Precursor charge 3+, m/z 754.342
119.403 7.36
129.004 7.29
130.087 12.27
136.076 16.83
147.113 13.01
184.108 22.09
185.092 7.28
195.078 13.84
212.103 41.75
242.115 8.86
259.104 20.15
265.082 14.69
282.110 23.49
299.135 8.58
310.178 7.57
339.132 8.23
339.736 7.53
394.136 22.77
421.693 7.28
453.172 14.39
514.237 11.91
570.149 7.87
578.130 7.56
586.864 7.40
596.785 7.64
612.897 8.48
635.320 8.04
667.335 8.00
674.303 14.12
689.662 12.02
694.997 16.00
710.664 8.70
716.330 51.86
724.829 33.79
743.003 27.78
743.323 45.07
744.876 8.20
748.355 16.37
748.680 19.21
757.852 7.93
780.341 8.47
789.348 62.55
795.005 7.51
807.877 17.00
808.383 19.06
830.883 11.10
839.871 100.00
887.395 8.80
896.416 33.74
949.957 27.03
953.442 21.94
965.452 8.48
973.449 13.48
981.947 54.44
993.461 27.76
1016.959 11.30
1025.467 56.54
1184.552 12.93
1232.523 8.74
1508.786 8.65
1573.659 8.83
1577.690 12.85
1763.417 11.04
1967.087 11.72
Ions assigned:
| m/z | ion |
|---|---|
| 147.113 | y1 |
| 310.178 | y2 |
| 514.237 | y4 |
| 421.693 | y7^2 |
| 1184.552 | y10 |
| 674.303 | y11^2 |
| 724.829 | y12^2 |
| 1577.690 | y13 |
| 789.348 | y13^2 |
| 839.871 | y14^2 |
| 896.416 | y15^2 |
| 953.442 | y16^2 |
| 981.947 | y17^2 |
| 1025.467 | y18^2 |
| 716.330 | y19^3 |
| 212.103 | b2 |
| 299.135 | b3 |
| 130.087 | y1-17 |
| 780.341 | y13-18^2 |
| 973.449 | y17-17^2 |
| 993.461 | y18-64^2 |
| 1016.959 | y18-17^2 |
| 195.078 | b2-17 |
| 282.110 | b3-17 |
| 339.132 | b4-17 |
| 453.172 | b5-17 |
| 807.877 | b15-18^2 |
| 808.383 | b15-17^2 |
| 184.108 | a2 |
| 748.680 | p-17^3 |
| 185.092 | internal PS |
| 242.115 | internal PSG |
| 259.104 | internal SGN |
| 136.076 | Y immonium |
Best hit: NPSGNLTETYVQDRGDGM[+15.9949]YK
Probability: 99%
Chemical formula: C94H145N27O36S
Calculated mass: 2260.0066 Da
Species: Homo sapiens
Stretches of unproven order: V11-D13, R14-D16, G17-M18

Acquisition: Organism(s): Homo sapiens. Fragmented using HCD.